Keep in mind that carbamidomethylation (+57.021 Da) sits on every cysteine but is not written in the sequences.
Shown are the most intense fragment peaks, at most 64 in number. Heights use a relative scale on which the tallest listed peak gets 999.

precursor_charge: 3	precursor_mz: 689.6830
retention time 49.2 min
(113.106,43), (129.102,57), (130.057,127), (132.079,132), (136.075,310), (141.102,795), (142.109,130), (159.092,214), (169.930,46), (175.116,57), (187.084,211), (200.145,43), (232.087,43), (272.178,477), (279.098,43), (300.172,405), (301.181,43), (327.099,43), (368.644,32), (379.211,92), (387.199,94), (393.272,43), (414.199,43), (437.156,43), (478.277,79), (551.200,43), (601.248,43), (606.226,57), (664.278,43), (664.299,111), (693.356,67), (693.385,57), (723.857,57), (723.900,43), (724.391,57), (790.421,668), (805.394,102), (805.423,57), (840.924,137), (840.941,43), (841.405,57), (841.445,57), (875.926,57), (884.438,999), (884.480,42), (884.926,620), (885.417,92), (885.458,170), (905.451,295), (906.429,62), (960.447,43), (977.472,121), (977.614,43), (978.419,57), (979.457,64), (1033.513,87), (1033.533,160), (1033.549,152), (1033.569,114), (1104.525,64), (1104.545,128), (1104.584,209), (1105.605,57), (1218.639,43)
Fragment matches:
- y1 +R, 175.116
- y3 +FG, 379.211
- y4 +V, 478.277
- y6 +SQ, 693.356
- y7 +P, 790.421
- y8 +D, 905.451
- y9 +K, 1033.549
- y10 +A, 1104.584
- y13²⁺ +DNL, 723.857
- y14²⁺ +Y, 805.394
- y15²⁺ +A, 840.924
- y16²⁺ +S, 884.438
- y17²⁺ +W, 977.472
- b2 +LW, 300.172
- b3 +S, 387.199
- y16-NH3²⁺, 875.926
- a2, 272.178
- YD internal, 279.098
- DNLA internal, 414.199
- Imm-Y, 136.075
- Imm-W, 159.092
- y16²⁺ iso1, 884.926
- y16²⁺ iso2, 885.417
- y10 iso1, 1105.605
Proposed sequence: LWSAYDNLAKDPSQVFGR (0.99)
Modified residues: none | Mass error: +2.4 ppm | Backbone bonds with an ion: 13 of 17 | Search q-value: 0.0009

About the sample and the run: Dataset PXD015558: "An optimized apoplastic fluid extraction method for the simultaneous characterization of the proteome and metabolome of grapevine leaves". Biological source: Vitis vinifera. Recorded for this sample: material: leaf apoplastic fluid; extract: apoplastic proteins, methanol/ammonium acetate precipitated, in-gel trypsin digest. Peptides were produced with trypsin as the protease. Spectra from TripleTOF 6600.